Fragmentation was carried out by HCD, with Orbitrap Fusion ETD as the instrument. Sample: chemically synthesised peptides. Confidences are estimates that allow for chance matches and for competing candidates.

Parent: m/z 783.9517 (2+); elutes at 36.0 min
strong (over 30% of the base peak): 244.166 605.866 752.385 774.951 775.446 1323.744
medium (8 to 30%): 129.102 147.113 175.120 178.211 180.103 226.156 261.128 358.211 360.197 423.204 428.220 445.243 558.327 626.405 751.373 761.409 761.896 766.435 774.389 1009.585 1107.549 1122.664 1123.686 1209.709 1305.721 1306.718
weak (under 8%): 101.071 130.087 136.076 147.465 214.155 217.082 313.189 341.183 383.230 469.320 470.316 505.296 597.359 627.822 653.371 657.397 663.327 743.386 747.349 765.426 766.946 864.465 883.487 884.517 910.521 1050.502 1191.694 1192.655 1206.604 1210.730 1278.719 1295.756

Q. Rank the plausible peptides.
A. QLDGIRNIVLSNPK
Confidence: almost certain

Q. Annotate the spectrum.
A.
a1	101.071
y1-18	129.102
y1-17	130.087
y1	147.113
a2	214.155
y2-18	226.156
y2	244.166
y3-17	341.183
y3	358.211
y4-17	428.220
y4	445.243
b9^2	505.296
y5	558.327
y11-17^2	597.359
y11^2	605.866
b12-18^2	653.371
y6	657.397
p-18^2	774.951
p-17^2	775.446
y8	884.517
b8	910.521
b9	1009.585
b10	1122.664
b10+i	1123.686
b11-18	1191.694
b11-17	1192.655
b11	1209.709
y11	1210.730
a12	1295.756
b12-18	1305.721
b12-17	1306.718
b12	1323.744
Further peaks fit a co-eluting peptide: LM[+15.9949]VVGDAPESIQYK, 2+, precursor 783.40. Ions: b2 261.128, b3 360.197, y9 1050.502, y10 1107.549, y11 1206.604